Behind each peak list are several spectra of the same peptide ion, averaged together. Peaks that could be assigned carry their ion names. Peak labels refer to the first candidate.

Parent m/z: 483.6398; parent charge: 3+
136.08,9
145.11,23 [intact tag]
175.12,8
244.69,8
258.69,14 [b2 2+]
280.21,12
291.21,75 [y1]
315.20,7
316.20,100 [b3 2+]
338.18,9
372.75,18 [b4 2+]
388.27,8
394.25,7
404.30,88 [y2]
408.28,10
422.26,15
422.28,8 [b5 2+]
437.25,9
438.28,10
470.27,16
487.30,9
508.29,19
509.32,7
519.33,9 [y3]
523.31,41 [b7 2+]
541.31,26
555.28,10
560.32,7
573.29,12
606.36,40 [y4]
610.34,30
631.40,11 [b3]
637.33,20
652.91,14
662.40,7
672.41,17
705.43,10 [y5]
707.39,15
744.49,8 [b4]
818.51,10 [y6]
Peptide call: [iTRAQ4plex]-VK[iTRAQ4plex]DLVSDIK[iTRAQ4plex]
How sure: almost certain, 99%
Modifications: an iTRAQ 4-plex tag on the N-terminus, an iTRAQ 4-plex tag on K2 and an iTRAQ 4-plex tag on K9; Intensity explained: 59%; Stretches of unproven order: V1-K2

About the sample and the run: organism=Plasmodium falciparum. These are HCD spectra.